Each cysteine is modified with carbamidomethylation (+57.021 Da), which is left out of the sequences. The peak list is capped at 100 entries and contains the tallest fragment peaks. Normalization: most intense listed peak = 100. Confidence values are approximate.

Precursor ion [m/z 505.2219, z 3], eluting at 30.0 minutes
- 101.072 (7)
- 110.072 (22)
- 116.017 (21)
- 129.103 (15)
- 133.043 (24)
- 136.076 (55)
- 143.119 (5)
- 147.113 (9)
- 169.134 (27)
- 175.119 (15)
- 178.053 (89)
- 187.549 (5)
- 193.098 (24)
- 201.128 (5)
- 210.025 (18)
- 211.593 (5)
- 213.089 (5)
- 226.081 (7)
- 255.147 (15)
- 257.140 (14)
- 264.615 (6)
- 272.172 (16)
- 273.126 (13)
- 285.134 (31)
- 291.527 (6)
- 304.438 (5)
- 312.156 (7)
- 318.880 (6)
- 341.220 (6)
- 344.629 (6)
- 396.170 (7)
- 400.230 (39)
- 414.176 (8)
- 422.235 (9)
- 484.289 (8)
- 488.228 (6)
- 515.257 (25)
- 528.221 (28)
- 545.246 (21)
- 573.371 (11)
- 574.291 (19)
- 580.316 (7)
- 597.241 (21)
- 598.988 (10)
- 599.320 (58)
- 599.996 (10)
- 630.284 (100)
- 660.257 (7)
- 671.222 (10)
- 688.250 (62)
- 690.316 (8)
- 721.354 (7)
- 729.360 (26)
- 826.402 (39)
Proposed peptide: HFENCPVDDQPR
Confidence: 0.99
Other candidates: n/a
Intensity explained: 47%
What each peak is:
m/z 101.072: immonium Q
m/z 110.072: immonium H
m/z 133.043: immonium C(cam)
m/z 175.119: y1
m/z 255.147: y2-NH3
m/z 257.140: a2
m/z 264.615: b4(2+)
m/z 272.172: y2
m/z 285.134: b2
m/z 312.156: internal PVD
m/z 344.629: b5(2+)
m/z 396.170: b3-H2O
m/z 400.230: y3
m/z 414.176: b3
m/z 515.257: y4
m/z 528.221: b4
m/z 630.284: y5
m/z 660.257: a5
m/z 671.222: b5-NH3
m/z 688.250: b5
m/z 826.402: y7

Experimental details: The digest was prepared with trypsin. Acquisition: HCD on Q Exactive.